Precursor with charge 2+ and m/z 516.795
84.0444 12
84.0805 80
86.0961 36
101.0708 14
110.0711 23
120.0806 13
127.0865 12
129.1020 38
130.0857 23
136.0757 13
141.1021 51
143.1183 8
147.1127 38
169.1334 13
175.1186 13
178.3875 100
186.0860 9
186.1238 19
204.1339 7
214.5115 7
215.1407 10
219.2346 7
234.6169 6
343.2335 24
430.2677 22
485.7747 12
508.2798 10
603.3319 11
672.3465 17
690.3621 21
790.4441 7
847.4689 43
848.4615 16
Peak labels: imm K-NH3 84.0805; imm F 120.0806; y1-H2O 129.1020; y1-NH3 130.0857; y1 147.1127; b1 186.1238; y3 343.2335; y4 430.2677; prec-NH3++ 508.2798; b5 603.3319; b6-H2O 672.3465; b6 690.3621; y7 790.4441; y8 847.4689
Sequence: [+57.0215]-KGNFVSPVK
Estimated confidence: 60%
Alternative assignments: K[+57.0215]GNFVSPVK (30%)
The peaks do not settle the modification site.
Organism: Homo sapiens

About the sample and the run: Species: Homo sapiens. Sample details: material: facial skin (microdermabrasion sample). Peptides were produced with trypsin as the protease. Spectra from Orbitrap Fusion Lumos, fragmentation method HCD.